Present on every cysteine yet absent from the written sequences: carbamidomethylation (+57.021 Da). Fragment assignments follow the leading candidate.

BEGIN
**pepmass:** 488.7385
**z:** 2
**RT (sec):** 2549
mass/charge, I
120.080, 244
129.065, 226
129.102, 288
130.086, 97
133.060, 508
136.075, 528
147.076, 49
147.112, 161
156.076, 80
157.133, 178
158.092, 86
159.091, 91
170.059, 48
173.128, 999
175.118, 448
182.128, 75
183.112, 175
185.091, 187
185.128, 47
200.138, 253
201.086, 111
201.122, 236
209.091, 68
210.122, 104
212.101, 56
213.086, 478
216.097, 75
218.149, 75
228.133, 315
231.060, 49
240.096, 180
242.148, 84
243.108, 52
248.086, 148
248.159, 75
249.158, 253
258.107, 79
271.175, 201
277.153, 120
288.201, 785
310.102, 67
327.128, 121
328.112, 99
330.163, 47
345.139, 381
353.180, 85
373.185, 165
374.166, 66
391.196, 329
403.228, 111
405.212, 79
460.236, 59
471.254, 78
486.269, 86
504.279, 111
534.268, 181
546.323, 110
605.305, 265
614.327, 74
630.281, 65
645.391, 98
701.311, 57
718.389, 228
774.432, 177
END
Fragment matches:
immonium Y 136.075
y1 133.060
y3 345.139
b3 391.196
b2 228.133
a2 200.138
b3-H2O 373.185
y2 248.086
y3-H2O 327.128
b4 504.279
b2-H2O 210.122
y3-NH3 328.112
b4-H2O 486.269
int(YIQ) 405.212
b5-H2O 614.327
b3-NH3 374.166
y2-NH3 231.060
Assignment: QVYIQPDN - 0.99
Modifications: none; Monoisotopic mass: 975.4662 Da; Precursor error: -3.8 ppm; Bond coverage: 6 of 7; Neutral mass: 975.462 Da

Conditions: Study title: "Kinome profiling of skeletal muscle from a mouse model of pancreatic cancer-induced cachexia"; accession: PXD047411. Species: Mus musculus. Conditions of this sample: strain: C57BL/6J; material: quadriceps muscle; extract: multiplexed kinase inhibitor bead enrichment. Cleaved with trypsin. Tandem mass spectra were obtained on Q Exactive HF by means of HCD fragmentation.